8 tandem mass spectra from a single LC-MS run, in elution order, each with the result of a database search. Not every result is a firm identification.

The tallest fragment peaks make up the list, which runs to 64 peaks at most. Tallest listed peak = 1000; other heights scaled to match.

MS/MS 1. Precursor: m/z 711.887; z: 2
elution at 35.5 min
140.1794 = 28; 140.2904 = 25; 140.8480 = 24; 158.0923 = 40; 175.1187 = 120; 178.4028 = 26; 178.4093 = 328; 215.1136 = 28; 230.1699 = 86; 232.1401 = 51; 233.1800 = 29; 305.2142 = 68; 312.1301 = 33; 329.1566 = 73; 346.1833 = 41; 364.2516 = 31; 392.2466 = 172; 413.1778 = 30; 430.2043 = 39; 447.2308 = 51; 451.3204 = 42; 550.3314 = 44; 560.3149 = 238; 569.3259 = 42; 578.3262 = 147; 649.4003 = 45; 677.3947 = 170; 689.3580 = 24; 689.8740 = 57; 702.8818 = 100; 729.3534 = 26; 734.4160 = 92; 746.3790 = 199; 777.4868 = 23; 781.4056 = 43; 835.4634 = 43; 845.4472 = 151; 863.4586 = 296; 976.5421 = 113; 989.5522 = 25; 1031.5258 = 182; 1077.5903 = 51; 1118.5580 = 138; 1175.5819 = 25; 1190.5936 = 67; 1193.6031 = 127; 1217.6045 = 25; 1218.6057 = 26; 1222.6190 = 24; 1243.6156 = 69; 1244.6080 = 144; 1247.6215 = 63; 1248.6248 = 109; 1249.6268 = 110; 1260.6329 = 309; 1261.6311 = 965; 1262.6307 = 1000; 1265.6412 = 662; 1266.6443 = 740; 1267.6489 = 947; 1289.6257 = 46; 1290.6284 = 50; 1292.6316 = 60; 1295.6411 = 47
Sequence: (tmtpro)-SWVGELTNGR
Confidence: 0.99
Other candidates: none
Annotation:
- 158.0923: y1-NH3
- 175.1187: y1
- 215.1136: y2-NH3
- 232.1401: y2
- 305.2142: tag ion
- 329.1566: y3-NH3
- 346.1833: y3
- 364.2516: a1
- 392.2466: b1
- 430.2043: y4-NH3
- 447.2308: y4
- 550.3314: a2
- 560.3149: y5
- 578.3262: b2
- 649.4003: a3
- 677.3947: b3
- 689.3580: y6
- 702.8818: precursor-H2O 2+
- 729.3534: y7-NH3
- 734.4160: b4
- 746.3790: y7
- 835.4634: a5
- 845.4472: y8
- 863.4586: b5
- 976.5421: b6
- 1031.5258: y9
- 1077.5903: b7

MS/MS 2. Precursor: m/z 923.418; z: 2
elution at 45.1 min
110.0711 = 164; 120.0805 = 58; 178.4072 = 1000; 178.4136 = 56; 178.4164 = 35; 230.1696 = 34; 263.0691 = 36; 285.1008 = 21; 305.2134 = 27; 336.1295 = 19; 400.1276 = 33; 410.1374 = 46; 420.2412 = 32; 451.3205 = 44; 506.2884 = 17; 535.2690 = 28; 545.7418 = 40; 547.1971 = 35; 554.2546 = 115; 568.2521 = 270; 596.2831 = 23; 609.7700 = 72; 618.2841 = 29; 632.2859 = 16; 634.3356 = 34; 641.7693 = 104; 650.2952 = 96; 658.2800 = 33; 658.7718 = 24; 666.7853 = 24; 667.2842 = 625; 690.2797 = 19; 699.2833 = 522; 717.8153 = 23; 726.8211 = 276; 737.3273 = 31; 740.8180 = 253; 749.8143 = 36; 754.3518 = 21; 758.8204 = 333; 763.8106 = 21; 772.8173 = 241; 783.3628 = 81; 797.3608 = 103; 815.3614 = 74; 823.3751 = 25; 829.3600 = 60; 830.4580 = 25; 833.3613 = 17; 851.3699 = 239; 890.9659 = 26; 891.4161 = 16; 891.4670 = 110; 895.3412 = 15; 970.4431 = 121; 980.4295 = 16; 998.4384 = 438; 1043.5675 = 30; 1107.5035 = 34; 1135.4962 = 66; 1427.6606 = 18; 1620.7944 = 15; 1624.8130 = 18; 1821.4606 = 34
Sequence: (tmtpro)-DDDSNFHM(ox)DFIVA
Confidence: 0.99
Other candidates: none
Annotation:
- 110.0711: H immonium
- 120.0805: F immonium
- 305.2134: tag ion
- 400.1276: int HM(ox)D
- 410.1374: int M(ox)DF
- 420.2412: b1
- 535.2690: b2
- 547.1971: int FHM(ox)D
- 568.2521: b7 2+
- 632.2859: b3-H2O
- 641.7693: b8 2+
- 650.2952: b3
- 690.2797: b9-H2O 2+
- 699.2833: b9 2+
- 737.3273: b4
- 763.8106: b10-H2O 2+
- 772.8173: b10 2+
- 823.3751: a5
- 829.3600: b11 2+
- 833.3613: b5-H2O
- 851.3699: b5
- 891.4161: precursor-CH4SO 2+
- 970.4431: a6
- 980.4295: b6-H2O
- 998.4384: b6
- 1107.5035: a7
- 1135.4962: b7

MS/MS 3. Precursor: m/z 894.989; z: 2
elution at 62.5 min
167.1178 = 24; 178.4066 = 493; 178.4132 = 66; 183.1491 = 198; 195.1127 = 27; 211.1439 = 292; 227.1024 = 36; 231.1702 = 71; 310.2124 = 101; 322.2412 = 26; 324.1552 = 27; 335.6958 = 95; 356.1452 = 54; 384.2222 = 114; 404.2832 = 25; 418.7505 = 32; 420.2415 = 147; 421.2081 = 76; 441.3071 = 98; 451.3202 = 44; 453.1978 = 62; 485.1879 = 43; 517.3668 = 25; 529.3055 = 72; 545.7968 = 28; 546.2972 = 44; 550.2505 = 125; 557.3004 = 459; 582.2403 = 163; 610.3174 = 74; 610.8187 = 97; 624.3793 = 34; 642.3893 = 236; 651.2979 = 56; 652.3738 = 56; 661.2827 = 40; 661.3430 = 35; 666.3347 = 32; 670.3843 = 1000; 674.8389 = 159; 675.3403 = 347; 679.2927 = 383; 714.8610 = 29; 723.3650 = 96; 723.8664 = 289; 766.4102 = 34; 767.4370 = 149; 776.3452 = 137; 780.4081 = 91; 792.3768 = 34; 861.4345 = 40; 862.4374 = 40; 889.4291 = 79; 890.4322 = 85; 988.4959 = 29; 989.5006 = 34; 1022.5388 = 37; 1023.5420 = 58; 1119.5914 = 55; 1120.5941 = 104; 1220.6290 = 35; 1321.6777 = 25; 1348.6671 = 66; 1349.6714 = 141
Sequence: (tmtpro)-DHLPPPEEEPLVL
Confidence: 0.99
Other candidates: none
Annotation:
- 231.1702: y2
- 310.2124: int PLV
- 324.1552: int PPE
- 356.1452: int PEE
- 420.2415: b1
- 421.2081: int PPPE
- 441.3071: y4
- 453.1978: int PPEE
- 485.1879: int PEEE
- 529.3055: a2
- 545.7968: b7 2+
- 550.2505: int PPPEE
- 557.3004: b2
- 582.2403: int PPEEE
- 610.3174: b8 2+
- 610.8187: b8 2+ iso1
- 642.3893: a3
- 652.3738: b3-H2O
- 670.3843: b3
- 674.8389: b9 2+
- 679.2927: int PPPEEE
- 723.3650: b10 2+
- 767.4370: b4
- 1022.5388: y9
- 1119.5914: y10
- 1348.6671: b9

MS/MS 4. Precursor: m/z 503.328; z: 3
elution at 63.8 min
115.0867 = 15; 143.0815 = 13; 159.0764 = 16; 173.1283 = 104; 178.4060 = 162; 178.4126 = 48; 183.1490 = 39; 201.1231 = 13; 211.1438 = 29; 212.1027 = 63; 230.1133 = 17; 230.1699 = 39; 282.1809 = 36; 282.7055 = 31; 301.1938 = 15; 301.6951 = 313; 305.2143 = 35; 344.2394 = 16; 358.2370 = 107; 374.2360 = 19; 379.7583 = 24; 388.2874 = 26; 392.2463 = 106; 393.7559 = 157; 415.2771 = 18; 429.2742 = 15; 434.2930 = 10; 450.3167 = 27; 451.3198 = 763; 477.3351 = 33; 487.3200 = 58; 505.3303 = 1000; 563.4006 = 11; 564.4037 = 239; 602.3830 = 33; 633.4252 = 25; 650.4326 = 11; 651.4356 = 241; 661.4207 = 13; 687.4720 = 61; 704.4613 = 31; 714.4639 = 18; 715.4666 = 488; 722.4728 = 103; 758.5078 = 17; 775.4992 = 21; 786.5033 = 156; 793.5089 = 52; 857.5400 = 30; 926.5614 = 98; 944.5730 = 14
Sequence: (tmtpro)-SLPLAASLK(tmtpro)
Confidence: 0.99
Other candidates: none
Annotation:
- 115.0867: int AA-CO
- 143.0815: int AA
- 159.0764: int AS
- 173.1283: int SL-CO
- 183.1490: int LP-CO
- 201.1231: int SL
- 211.1438: int LP
- 212.1027: int AAS-H2O
- 230.1133: int AAS
- 282.1809: int PLA
- 282.7055: y2 2+
- 305.2143: tag ion
- 392.2463: b1
- 434.2930: y1-NH3
- 451.3198: y1
- 477.3351: a2
- 487.3200: b2-H2O
- 505.3303: b2
- 564.4037: y2
- 602.3830: b3
- 633.4252: y3-H2O
- 651.4356: y3
- 687.4720: a4
- 704.4613: y4-H2O
- 715.4666: b4
- 722.4728: y4
- 758.5078: a5
- 775.4992: y5-H2O
- 786.5033: b5
- 793.5089: y5
- 857.5400: b6
- 926.5614: b7-H2O
- 944.5730: b7

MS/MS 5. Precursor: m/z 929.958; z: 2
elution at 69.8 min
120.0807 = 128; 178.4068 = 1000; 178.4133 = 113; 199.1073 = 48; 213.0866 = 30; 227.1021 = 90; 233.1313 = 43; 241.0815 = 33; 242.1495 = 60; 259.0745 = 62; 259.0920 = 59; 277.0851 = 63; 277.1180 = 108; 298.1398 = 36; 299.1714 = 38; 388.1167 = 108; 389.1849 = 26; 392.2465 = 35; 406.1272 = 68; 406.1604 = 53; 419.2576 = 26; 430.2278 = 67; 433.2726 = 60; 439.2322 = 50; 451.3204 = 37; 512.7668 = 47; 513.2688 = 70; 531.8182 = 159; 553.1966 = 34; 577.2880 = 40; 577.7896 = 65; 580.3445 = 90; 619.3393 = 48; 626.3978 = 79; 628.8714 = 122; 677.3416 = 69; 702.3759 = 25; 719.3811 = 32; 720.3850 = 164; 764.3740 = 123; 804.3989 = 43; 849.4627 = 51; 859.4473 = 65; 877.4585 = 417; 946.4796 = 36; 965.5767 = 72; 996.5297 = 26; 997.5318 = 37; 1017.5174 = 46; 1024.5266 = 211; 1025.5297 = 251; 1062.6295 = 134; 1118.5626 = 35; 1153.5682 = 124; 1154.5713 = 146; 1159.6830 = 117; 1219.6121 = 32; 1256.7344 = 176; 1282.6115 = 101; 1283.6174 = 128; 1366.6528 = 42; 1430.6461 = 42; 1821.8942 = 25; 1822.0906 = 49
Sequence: (tmtpro)-QEDSLFEEM(ox)LQVA
Confidence: 0.99
Other candidates: none
Annotation:
- 120.0807: F immonium
- 299.1714: y3-H2O
- 388.1167: int EEM(ox)-H2O
- 389.1849: int M(ox)LQ
- 406.1272: int EEM(ox)
- 406.1604: int FEE
- 433.2726: b1
- 553.1966: int FEEM(ox)
- 677.3416: b3
- 764.3740: b4
- 849.4627: a5
- 859.4473: b5-H2O
- 877.4585: b5
- 996.5297: a6
- 1024.5266: b6
- 1025.5297: b6 iso1
- 1153.5682: b7
- 1154.5713: b7 iso1
- 1282.6115: b8
- 1283.6174: b8 iso1

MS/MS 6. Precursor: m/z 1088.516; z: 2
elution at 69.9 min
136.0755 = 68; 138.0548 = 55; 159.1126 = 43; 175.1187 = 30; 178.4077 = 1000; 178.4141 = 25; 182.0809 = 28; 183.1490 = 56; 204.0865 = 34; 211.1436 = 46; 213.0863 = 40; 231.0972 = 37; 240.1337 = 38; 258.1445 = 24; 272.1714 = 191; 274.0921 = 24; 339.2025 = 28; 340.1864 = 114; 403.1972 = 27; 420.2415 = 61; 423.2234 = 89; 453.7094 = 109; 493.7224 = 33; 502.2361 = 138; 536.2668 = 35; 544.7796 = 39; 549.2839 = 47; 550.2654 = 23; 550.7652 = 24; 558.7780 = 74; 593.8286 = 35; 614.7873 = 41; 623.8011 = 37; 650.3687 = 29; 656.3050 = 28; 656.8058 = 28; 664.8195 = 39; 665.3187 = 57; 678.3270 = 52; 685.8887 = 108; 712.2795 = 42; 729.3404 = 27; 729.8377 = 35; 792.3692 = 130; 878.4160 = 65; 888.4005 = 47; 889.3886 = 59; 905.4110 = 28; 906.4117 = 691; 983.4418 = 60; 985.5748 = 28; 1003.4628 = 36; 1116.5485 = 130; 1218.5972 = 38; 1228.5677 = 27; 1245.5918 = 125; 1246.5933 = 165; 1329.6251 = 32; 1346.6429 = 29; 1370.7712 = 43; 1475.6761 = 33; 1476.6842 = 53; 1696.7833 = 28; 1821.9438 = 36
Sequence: (tmtpro)-DEENNPLETEYGLSVY
Confidence: 0.99
Other candidates: none
Annotation:
- 136.0755: Y immonium
- 182.0809: y1
- 240.1337: int GLS-H2O
- 258.1445: int GLS
- 340.1864: int PLE
- 420.2415: b1
- 549.2839: b2
- 678.3270: b3
- 792.3692: b4
- 878.4160: a5
- 888.4005: b5-H2O
- 889.3886: b5-NH3
- 906.4117: b5
- 1003.4628: b6
- 1116.5485: b7
- 1228.5677: b8-NH3
- 1245.5918: b8
- 1246.5933: b8 iso1
- 1346.6429: b9
- 1475.6761: b10
- 1476.6842: b10 iso1

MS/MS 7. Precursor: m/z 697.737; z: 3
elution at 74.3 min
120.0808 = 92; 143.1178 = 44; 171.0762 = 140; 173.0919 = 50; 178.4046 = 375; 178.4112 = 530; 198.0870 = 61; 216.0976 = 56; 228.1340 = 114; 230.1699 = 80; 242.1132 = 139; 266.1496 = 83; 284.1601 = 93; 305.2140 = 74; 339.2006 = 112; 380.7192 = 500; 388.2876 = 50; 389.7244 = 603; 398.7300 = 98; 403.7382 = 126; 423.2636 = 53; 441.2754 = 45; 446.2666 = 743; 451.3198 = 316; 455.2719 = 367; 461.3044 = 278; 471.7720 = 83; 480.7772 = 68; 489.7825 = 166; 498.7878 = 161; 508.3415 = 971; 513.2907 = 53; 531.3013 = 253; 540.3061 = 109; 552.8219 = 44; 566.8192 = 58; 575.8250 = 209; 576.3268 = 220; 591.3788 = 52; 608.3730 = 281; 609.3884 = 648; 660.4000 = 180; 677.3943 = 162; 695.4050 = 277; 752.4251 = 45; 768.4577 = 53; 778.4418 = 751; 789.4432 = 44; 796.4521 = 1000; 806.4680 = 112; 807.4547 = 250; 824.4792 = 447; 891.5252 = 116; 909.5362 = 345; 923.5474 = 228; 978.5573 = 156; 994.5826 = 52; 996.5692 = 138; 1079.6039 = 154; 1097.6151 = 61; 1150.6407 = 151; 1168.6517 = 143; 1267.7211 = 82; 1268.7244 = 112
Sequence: (tmtpro)-GVFSTISTAVQSTGK(tmtpro)
Confidence: 0.99
Other candidates: none
Annotation:
- 120.0808: F immonium
- 173.0919: int TA
- 198.0870: int QS-H2O
- 216.0976: int QS
- 228.1340: int VQ
- 305.2140: tag ion
- 403.7382: y5-H2O 2+
- 451.3198: y1
- 461.3044: b2
- 508.3415: y2
- 591.3788: y3-H2O
- 608.3730: b3
- 609.3884: y3
- 677.3943: b4-H2O
- 695.4050: b4
- 768.4577: a5
- 778.4418: b5-H2O
- 796.4521: b5
- 806.4680: y5-H2O
- 807.4547: y5-NH3
- 824.4792: y5
- 891.5252: b6-H2O
- 909.5362: b6
- 923.5474: y6
- 978.5573: b7-H2O
- 994.5826: y7
- 996.5692: b7
- 1079.6039: b8-H2O
- 1097.6151: b8
- 1150.6407: b9-H2O
- 1168.6517: b9
- 1267.7211: b10
- 1268.7244: b10 iso1

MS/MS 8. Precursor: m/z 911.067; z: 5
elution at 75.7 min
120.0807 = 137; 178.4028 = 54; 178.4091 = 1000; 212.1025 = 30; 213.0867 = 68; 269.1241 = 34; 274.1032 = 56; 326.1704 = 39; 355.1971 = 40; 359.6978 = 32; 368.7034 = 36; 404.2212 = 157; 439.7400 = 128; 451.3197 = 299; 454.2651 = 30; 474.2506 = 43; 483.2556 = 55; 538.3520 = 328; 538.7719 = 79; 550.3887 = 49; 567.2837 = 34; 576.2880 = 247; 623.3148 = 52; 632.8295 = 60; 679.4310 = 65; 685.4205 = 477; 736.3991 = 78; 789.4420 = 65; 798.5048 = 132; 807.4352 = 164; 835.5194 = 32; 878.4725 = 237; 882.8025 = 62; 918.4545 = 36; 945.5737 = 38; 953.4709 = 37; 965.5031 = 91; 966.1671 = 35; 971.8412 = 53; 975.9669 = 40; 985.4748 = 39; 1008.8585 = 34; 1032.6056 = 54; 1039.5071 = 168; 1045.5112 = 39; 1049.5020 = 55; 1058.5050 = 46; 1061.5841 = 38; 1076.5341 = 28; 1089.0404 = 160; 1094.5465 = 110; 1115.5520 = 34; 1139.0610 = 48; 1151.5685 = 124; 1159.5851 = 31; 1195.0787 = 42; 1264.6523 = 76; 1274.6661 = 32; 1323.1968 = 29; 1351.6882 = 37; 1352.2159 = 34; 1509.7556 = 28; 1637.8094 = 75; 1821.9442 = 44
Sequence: (tmtpro)-AC(cam)SLAASEGLSSAQPN(deam)GPPEAEPRPPQSPASTASFIFSK(tmtpro)
Confidence: 0.60
Other candidates: (tmtpro)-AC(cam)SLAASEGLSSAQPNGPPEAEPRPPQSPASTASFIFSK(tmtpro) as its M+1 isotope, 0.25
The 1 Da shift has two readings: isotope or deamidation.
Annotation (top candidate):
- 120.0807: F immonium
- 213.0867: int PN(deam)
- 274.1032: int SEG
- 451.3197: y1
- 538.3520: y2
- 623.3148: b3
- 685.4205: y3
- 736.3991: b4
- 798.5048: y4
- 807.4352: b5
- 878.4725: b6
- 945.5737: y5
- 965.5031: b7
- 1032.6056: y6
- 1061.5841: y17 2+
- 1076.5341: b8-H2O
- 1094.5465: b8
- 1151.5685: b9
- 1264.6523: b10
- 1274.6661: y21 2+
- 1323.1968: y22 2+
- 1351.6882: b11
- 1509.7556: b13
- 1637.8094: b14

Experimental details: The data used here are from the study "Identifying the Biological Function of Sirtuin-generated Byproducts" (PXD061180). Sample species: Homo sapiens. Digestion protease: trypsin. The mass spectrometer used was Orbitrap Fusion Lumos, with HCD as the fragmentation method.